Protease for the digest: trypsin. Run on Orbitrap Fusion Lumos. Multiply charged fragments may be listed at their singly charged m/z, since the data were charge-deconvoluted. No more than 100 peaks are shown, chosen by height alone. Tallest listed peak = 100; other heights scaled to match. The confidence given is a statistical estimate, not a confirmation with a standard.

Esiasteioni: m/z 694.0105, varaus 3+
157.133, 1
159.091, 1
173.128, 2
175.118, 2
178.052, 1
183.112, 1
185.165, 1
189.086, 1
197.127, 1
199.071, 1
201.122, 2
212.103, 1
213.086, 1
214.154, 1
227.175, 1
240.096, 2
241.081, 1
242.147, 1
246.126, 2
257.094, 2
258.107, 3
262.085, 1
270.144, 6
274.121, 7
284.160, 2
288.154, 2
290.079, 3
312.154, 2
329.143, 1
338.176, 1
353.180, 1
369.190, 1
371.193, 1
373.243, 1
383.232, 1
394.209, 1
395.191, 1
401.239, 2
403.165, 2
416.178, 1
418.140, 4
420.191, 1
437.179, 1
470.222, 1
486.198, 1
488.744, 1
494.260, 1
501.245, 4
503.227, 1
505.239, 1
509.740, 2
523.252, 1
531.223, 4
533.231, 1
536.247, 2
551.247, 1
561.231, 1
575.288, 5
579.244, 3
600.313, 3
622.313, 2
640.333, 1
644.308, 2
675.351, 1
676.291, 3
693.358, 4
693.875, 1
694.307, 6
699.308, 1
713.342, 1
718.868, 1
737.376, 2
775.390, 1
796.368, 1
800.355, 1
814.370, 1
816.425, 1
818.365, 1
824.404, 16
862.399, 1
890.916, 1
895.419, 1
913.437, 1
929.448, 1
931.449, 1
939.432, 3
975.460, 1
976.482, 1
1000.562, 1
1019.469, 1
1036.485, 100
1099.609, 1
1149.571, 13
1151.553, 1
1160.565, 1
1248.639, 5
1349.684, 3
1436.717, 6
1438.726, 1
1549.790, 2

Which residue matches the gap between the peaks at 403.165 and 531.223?
Observed difference: 128.058. Matching residue: glutamine (Q). Residue mass: 128.059.

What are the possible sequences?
{"LC(cam)EQLSTVIPDSHVYYR": "99%"}

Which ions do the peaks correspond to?
* 1036.485 = y8
* 824.404 = y6
* 1149.571 = y9
* 274.121 = b2
* 1436.717 = y12
* 270.144 = internal-STV-H2O
* 1248.639 = y10
* 575.288 = y9 2+
* 418.140 = internal-C(cam)EQ
* 531.223 = b4
* 501.245 = y3
* 600.313 = y4
* 939.432 = y7
* 258.107 = internal-EQ
* 290.079 = internal-C(cam)E
* 1349.684 = y11
* 288.154 = internal-STV
* 246.126 = a2
* 403.165 = b3
* 201.122 = internal-LS
* 644.308 = b5
* 173.128 = internal-LS-CO
* 240.096 = internal-EQ-H2O
* 401.239 = internal-LSTV
* 737.376 = y5
* 509.740 = y8-H2O 2+
* 175.118 = y1
* 536.247 = internal-PDSHV
* 1549.790 = y13
* 183.112 = internal-LS-H2O
* 369.190 = y5 2+
* 353.180 = internal-EQL-H2O
* 718.868 = y12 2+
* 913.437 = b8-H2O
* 814.370 = b7-H2O
* 262.085 = internal-C(cam)E-CO
* 437.179 = internal-PDSH
* 371.193 = internal-EQL
* 699.308 = internal-PDSHVY
* 213.086 = internal-PD
* 675.351 = y11 2+
* 470.222 = y7 2+
* 975.460 = y16-NH3 2+
* 931.449 = b8
* 503.227 = a4
* 189.086 = internal-ST

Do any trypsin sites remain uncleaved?
There are none.

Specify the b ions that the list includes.
b2, b3, b4, b5 and b8.

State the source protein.
Ribosome production factor 1 (Rpf1, Q7TND5), residues 159 to 175.

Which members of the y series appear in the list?
y1, y3, y4, y5, y6, y7, y8, y9, y10, y11, y12 and y13.